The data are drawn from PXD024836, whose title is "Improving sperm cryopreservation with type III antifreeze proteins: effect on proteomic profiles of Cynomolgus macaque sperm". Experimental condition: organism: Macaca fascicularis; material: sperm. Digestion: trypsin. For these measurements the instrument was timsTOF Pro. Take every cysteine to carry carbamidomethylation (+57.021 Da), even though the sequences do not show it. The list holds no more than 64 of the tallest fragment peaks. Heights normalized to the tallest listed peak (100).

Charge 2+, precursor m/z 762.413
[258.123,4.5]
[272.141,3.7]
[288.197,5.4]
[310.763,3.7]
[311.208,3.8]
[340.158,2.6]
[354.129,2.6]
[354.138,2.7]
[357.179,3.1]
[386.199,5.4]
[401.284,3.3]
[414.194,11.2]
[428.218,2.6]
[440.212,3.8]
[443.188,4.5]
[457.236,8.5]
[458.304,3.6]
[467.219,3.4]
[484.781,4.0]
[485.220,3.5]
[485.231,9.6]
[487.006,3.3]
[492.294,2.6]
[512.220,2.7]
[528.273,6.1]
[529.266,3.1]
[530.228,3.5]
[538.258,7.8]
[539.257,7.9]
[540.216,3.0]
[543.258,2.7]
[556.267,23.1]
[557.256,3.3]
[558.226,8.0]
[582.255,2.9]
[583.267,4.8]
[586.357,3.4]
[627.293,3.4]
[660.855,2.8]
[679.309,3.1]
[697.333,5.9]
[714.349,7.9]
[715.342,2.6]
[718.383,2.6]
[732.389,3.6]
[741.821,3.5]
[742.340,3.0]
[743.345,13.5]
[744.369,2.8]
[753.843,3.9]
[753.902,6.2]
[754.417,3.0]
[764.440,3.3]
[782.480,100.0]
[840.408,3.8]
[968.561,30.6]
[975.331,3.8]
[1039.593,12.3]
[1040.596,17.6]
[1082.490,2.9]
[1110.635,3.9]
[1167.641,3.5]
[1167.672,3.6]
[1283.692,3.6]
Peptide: ALGDGAAWPVQGLIR (0.99)
PTMs: none
Formula: C69H110N20O19
Calculated monoisotopic mass: 1522.8256 Da
Bond coverage: 9 of 14
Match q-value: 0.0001
Measured neutral mass: 1522.811 Da
Termini: one end was not made by the enzyme
Order not shown by the fragments: A1-D4, P9-V10, I14-R15
Ion assignments: 258.123: int(AW), 288.197: y2, 357.179: b4, 386.199: a5, 401.284: y3, 414.194: b5, 457.236: a6, 458.304: y4, 467.219: b6-H2O, 484.781: y8 2+, 485.231: b6, 528.273: a7, 538.258: b7-H2O, 556.267: b7, 586.357: y5, 714.349: a8, 718.383: y14-NH3 2+, 742.340: b8, 753.902: p-NH3 2+, 782.480: y7, 968.561: y8, 1039.593: y9, 1110.635: y10, 1167.672: y11